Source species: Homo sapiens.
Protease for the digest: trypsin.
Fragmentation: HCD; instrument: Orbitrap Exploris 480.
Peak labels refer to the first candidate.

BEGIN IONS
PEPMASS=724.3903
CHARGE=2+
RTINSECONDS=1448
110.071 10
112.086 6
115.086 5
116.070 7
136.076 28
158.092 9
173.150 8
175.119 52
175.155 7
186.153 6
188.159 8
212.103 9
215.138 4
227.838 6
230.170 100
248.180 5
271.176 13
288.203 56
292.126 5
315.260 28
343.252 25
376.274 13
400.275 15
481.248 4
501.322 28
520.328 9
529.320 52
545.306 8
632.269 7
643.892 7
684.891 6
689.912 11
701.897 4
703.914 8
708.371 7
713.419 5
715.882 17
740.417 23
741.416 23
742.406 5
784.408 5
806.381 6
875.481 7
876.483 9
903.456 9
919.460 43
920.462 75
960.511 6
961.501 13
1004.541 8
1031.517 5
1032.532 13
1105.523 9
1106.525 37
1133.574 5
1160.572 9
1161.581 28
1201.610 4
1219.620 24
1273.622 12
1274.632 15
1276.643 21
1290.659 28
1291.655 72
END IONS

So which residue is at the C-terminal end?
R = arginine.

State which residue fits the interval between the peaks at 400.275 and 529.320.
The residue matching the gap of 129.045 is glutamate (E), residue mass 129.043.

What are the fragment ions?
[(175.119, "y(1)"), (288.203, "y(2)"), (545.306, "y(5)"), (708.371, "y(6)"), (919.460, "y(8)"), (1105.523, "y(10)"), (343.252, "b(1)"), (400.275, "b(2)"), (529.320, "b(3)"), (740.417, "b(5)"), (960.511, "b(7)"), (1031.517, "b(8)"), (1160.572, "b(9)"), (158.092, "y(1)-NH3"), (271.176, "y(2)-NH3"), (315.260, "a(1)"), (501.322, "a(3)"), (715.882, "parent-NH3 2+"), (632.269, "int. PNYGAE"), (112.086, "imm(R-NH3)"), (136.076, "imm(Y)"), (230.170, "intact tag")]

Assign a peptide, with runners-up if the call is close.
[TMT6plex]-LGEPNYGAEIR - secure, 99%

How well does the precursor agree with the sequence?
Error -0.6 ppm vs. calculated m/z 724.3908.

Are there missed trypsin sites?
There are none.

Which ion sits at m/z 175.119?
Peak at m/z 175.119, assigned y(1): the last residue (R), charge 1+.